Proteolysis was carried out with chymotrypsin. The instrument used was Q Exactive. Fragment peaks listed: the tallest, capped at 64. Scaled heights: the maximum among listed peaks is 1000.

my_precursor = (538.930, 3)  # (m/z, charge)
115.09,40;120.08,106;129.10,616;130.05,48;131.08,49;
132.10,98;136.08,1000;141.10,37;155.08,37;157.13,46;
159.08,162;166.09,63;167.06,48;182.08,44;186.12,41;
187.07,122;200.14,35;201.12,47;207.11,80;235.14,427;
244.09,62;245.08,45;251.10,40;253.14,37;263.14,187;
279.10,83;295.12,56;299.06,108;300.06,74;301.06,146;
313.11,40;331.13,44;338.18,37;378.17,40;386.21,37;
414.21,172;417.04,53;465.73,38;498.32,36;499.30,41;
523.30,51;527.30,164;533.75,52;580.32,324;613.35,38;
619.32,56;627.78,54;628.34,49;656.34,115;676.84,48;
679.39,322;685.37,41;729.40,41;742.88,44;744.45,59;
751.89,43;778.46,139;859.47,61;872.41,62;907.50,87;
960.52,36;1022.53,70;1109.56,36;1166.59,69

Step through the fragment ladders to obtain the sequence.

The neutral mass is 1613.768 Da for the 3+ precursor at m/z 538.930.

y-ion series, C-terminus onward, starting at 19.018 (water plus a proton):
y1 182.08: +163.06 = Y
y2 338.18: +156.10 = R
y4 523.30: +185.12 = possibly G + K (order not shown)
y5 580.32: +57.02 = G
y6 679.39: +99.07 = V
y7 778.46: +99.07 = V
y8 907.50: +129.04 = E
y9 1022.53: +115.03 = D
y10 1109.56: +87.03 = S
y11 1166.59: +57.03 = G
The last y ion falls 448.19 short of MH+, which corresponds to a stretch of undetermined residues

b series read N-terminus first; origin at a proton (1.007):
b2 263.14: +262.13 = possibly V + Y (order not shown)
b3 378.17: +115.03 = D

b 378.17 plus y 1166.59 differs from the neutral mass plus two protons by 71.02 = A

These steps get as far as [262.13 Da]DAGSDEVVG[185.12 Da]RY, leaving the gaps open.

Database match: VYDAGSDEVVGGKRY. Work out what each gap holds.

VY accounts for the 262.13 gap (calc. 262.132).
GK accounts for the 185.12 gap (calc. 185.116).
Peptide mass: 1613.769 Da (calculated).

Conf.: 99%
Peak assignments:
Y immonium: 136.08
internal DA-CO: 159.08
y1: 182.08
internal GK: 186.12
internal DA: 187.07
a2: 235.14
internal DAG: 244.09
internal DE: 245.08
internal YD-CO: 251.10
b2: 263.14
internal YD: 279.10
internal DAGS: 331.13
y2: 338.18
b3: 378.17
y4: 523.30
y5: 580.32
y12++: 619.32
y13++: 676.84
y6: 679.39
y7: 778.46
y8: 907.50
y9: 1022.53
y10: 1109.56
y11: 1166.59